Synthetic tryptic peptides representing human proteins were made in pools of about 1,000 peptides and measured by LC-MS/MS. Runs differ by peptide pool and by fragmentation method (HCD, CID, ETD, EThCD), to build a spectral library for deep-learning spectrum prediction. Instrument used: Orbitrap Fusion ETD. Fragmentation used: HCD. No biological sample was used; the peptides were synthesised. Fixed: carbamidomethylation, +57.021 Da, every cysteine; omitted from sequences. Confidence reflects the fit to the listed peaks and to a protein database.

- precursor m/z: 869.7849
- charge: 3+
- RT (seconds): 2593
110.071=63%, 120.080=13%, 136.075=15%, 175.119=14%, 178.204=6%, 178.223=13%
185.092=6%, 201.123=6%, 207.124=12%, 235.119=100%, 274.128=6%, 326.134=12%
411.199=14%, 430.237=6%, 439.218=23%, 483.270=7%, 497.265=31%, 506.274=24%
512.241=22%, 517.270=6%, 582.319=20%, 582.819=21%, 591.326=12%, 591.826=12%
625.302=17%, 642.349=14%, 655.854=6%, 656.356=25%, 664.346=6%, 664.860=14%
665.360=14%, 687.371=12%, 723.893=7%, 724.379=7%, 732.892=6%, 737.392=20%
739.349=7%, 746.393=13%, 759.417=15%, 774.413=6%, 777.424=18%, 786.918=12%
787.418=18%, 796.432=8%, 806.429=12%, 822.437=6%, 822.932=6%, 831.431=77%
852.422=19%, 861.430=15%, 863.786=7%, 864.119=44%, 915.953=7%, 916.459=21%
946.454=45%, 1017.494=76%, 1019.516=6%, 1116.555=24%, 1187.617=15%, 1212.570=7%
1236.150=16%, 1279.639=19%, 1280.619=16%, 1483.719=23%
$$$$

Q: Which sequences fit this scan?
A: {"HPSTLQLPHLGFYVAN[Deamidated]GSGLSPSAR": "secure, 99%"}

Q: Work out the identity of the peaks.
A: 175.119: y1+ +R, 430.237: y4+ +PSA, 517.270: y5+ +S, 687.371: y7+ +GL, 774.413: y8+ +S, 831.431: y9+ +G, 946.454: y10+ +N[Deamidated], 1017.494: y11+ +A, 1116.555: y12+ +V, 1279.639: y13+ +Y, 1483.719: y15+ +GF, 915.953: y18++ +PHL, 235.119: b2+ +HP, 664.346: b6+, 777.424: b7+ +L, 506.274: b9++ +PH, 591.326: b11++ +LG, 664.860: b12++ +F, 746.393: b13++ +Y, 759.417: b7-H2O+, 497.265: b9-H2O++, 582.319: b11-H2O++, 582.819: b11-NH3++, 655.854: b12-H2O++, 656.356: b12-NH3++, 737.392: b13-H2O++, 786.918: b14-H2O++, 787.418: b14-NH3++, 822.437: b15-H2O++, 822.932: b15-NH3++, 207.124: a2+, 863.786: p-H2O+++, 864.119: p-NH3+++, 185.092: int(PS), 201.123: int(LS), 110.071: imm. H, 120.080: imm. F, 136.075: imm. Y, 591.826: b11++ M+1, 665.360: b12++ M+1